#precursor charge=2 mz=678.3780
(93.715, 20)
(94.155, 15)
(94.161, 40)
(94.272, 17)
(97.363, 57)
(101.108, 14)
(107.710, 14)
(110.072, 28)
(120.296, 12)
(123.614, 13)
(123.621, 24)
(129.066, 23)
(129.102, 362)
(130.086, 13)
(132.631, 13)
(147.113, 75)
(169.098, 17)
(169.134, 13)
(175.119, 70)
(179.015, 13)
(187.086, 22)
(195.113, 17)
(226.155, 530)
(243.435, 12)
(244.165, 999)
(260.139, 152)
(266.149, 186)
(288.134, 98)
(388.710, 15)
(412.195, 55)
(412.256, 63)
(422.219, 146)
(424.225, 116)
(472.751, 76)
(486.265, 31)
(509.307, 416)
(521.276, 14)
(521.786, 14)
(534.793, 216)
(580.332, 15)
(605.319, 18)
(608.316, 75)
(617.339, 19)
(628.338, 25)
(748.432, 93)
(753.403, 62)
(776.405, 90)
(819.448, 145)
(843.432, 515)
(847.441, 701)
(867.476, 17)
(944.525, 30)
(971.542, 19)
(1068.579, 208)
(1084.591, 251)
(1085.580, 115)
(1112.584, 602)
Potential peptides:
- [-17.0265]-QGSRPVPAAPPAPK (prob. 0.99)
PTMs: cyclisation to pyroglutamate on the N-terminus
Calculated monoisotopic mass: 1354.7357 Da
Intensity explained: 70%
Bond coverage: 8 of 13
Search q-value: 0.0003
From protein: Probable septum site-determining protein MinC (minC, A1BB80)
Protein's organism: Paracoccus denitrificans
Observed mass: 1354.741 Da
Interpreted peaks:
| m/z | ion |
|---|---|
| 101.108 | immonium K |
| 129.102 | y1-H2O |
| 130.086 | y1-NH3 |
| 147.113 | y1 |
| 169.098 | internal PA |
| 195.113 | internal PP |
| 226.155 | y2-H2O |
| 244.165 | y2 |
| 266.149 | internal APP |
| 388.710 | b8^2 |
| 412.195 | b4 |
| 412.256 | y4 |
| 424.225 | b9^2 |
| 472.751 | b10^2 |
| 509.307 | y5 |
| 521.276 | b11^2 |
| 605.319 | b13^2 |
| 608.316 | b6 |
| 748.432 | y8 |
| 776.405 | b8 |
| 819.448 | a9 |
| 847.441 | b9 |
| 1084.591 | a12 |
| 1112.584 | b12 |

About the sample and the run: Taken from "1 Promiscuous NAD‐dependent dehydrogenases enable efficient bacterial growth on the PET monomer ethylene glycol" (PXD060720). Derived from Paracoccus denitrificans SD1. Conditions of this sample: material: cells. The sample was digested using trypsin. Acquisition: HCD on Orbitrap Exploris 480.